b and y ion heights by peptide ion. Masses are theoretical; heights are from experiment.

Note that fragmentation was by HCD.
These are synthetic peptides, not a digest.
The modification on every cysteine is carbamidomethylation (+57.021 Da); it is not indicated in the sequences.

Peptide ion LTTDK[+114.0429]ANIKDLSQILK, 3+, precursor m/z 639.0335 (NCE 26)
147.113|30 [y(1)]
187.144|220 [y(3)(2+)]
215.139|250 [b(2)]
260.197|40 [y(2)]
431.214|20 [b(4)]
472.792|20 [y(8)(2+)]
586.356|30 [y(10)(2+)]
588.372|20 [y(5)]
607.822|10 [b(10)(2+)]
621.874|50 [y(11)(2+)]
701.456|30 [y(6)]
742.943|120 [y(12)(2+)]
771.910|30 [b(13)(2+)]
800.457|190 [y(13)(2+)]
816.483|80 [y(7)]
828.452|30 [b(14)(2+)]
850.981|999 [y(14)(2+)]
858.432|40 [b(7)]
901.505|380 [y(15)(2+)]
944.578|30 [y(8)]
971.516|20 [b(8)]

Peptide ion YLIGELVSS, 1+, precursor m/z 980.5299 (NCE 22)
277.155|40 [b(2)]
292.150|10 [y(3)]
390.239|40 [b(3)]
405.234|20 [y(4)]
447.260|20 [b(4)]
534.277|20 [y(5)]
576.303|320 [b(5)]
591.298|100 [y(6)]
689.387|589 [b(6)]
704.383|180 [y(7)]
788.455|999 [b(7)]
875.487|330 [b(8)]

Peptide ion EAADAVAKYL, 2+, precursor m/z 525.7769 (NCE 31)
132.102|999 [y(1)]
201.087|569 [b(2)]
272.124|100 [b(3)]
295.165|470 [y(2)]
387.151|90 [b(4)]
423.260|480 [y(3)]
458.188|90 [b(5)]
494.297|899 [y(4)]
557.257|50 [b(6)]
593.366|440 [y(5)]
664.403|400 [y(6)]
779.430|290 [y(7)]
850.467|290 [y(8)]
919.452|230 [b(9)]